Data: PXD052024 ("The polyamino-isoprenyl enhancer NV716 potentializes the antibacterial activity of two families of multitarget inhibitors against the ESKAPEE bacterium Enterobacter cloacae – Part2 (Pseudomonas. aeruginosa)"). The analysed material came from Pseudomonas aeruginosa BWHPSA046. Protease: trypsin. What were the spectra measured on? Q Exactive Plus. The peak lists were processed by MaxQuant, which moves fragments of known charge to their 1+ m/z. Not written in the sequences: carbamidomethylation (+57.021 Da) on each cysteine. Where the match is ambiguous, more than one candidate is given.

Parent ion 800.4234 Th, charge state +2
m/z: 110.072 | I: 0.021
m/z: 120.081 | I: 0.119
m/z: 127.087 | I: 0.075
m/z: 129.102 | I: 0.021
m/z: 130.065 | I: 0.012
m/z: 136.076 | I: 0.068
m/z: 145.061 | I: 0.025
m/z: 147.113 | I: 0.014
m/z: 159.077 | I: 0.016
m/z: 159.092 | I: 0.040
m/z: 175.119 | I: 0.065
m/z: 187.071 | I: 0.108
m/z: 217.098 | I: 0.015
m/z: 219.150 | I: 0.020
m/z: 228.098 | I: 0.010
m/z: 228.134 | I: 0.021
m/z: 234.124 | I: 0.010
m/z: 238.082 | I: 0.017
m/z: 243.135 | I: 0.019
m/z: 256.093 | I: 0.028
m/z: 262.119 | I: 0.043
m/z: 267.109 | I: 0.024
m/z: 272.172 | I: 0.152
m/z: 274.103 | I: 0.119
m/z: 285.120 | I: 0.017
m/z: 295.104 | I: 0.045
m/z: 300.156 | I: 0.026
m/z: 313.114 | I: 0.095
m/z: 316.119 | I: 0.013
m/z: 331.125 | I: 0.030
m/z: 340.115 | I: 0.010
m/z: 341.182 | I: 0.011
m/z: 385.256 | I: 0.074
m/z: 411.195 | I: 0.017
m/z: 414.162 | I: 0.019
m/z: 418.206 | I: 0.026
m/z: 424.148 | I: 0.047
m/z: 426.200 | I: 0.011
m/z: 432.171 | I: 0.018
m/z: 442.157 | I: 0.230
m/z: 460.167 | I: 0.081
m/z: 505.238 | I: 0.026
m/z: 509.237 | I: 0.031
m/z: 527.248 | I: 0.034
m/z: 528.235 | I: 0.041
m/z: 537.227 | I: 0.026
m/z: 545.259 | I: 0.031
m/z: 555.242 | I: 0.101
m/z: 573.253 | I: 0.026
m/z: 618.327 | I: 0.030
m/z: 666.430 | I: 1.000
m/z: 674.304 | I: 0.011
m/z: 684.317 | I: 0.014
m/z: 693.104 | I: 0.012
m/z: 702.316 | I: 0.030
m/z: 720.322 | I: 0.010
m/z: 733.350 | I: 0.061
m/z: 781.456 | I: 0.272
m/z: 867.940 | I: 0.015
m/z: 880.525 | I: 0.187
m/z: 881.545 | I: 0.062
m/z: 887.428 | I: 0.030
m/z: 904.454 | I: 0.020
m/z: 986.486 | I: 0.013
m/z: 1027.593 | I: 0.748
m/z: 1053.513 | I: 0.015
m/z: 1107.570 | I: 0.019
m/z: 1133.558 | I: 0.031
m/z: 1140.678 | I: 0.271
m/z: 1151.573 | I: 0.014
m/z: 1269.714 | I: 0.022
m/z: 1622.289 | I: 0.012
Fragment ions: 120.081 = imm F; 145.061 = internal-GS; 159.077 = a2+; 175.119 = y1+; 187.071 = b2+; 243.135 = internal-EI; 256.093 = b3-H2O+; 272.172 = y2+; 274.103 = b3+; 300.156 = internal-GEI; 313.114 = b4-H2O+; 331.125 = b4+; 385.256 = y3+; 432.171 = a5+; 442.157 = b5-H2O+; 460.167 = b5+; 545.259 = a6+; 555.242 = b6-H2O+; 573.253 = b6+; 666.430 = y6+; 702.316 = b7-H2O+; 720.322 = b7+; 781.456 = y7+; 880.525 = y8+; 1027.593 = y9+; 1140.678 = y10+; 1269.714 = y11+
ID: EGSGEIFVDPALIPR
Reliability: almost certain, 99%
Could also be: none in contention
Modified residues: none
Monoisotopic mass: 1598.8304 Da
Mass error: +1.1 ppm
Cleavages seen: 11 of 14
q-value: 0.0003
Protein's organism: Pseudomonas aeruginosa
Observed mass: 1598.832 Da
Stretches of unproven order: E1-G2, P10-L12